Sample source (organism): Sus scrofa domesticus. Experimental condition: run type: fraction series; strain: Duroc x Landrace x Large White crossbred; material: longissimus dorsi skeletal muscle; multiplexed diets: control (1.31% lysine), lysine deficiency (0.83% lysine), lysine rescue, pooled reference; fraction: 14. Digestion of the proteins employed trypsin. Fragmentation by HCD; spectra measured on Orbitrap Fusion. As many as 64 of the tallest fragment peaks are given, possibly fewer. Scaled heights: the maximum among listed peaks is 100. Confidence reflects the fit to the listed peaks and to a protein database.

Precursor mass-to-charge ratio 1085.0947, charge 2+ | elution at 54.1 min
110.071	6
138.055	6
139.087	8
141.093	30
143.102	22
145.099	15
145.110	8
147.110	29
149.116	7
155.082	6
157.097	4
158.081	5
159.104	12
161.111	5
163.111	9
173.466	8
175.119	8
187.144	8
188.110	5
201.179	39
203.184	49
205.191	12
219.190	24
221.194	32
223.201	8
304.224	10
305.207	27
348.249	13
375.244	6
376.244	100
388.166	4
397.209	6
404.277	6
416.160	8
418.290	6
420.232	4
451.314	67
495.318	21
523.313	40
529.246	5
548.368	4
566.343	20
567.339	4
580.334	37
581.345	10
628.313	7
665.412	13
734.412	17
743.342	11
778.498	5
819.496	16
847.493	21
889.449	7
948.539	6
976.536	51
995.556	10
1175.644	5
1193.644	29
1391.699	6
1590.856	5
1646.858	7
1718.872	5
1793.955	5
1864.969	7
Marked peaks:
  376.244 b1
  451.314 y1
  976.536 b7
  523.313 b2
  580.334 b3
  1193.644 y8
  495.318 a2
  847.493 b6
  566.343 y2
  734.412 b5
  819.496 a6
  665.412 y3
  348.249 a1
  995.556 y6
  416.160 internal-PTGC[Carbamidomethyl]
  628.313 internal-PTGC[Carbamidomethyl]IV
  1646.858 y13
  948.539 a7
  1391.699 b11
  155.082 internal-GP
  397.209 internal-PGLE
  778.498 y4
  529.246 internal-PTGC[Carbamidomethyl]I
  1175.644 y8-H2O
  1793.955 y14
  1718.872 b14
Match: [iTRAQ8plex]-AFGPGLEPTGC[Carbamidomethyl]IVDK[iTRAQ8plex]
P(correct): 0.99
Mods: an iTRAQ 8-plex tag on the N-terminus, carbamidomethylation on C11 and an iTRAQ 8-plex tag on K15 | Molecular formula: C83[13C]14H157N23[15N]2O28S | Theoretical neutral mass: 2168.1761 Da | Precursor error: -0.6 ppm | Matched intensity: 53% | Neutral mass: 2168.175 Da | Order not shown by the fragments: P4-G5, P8-T9, G10-C11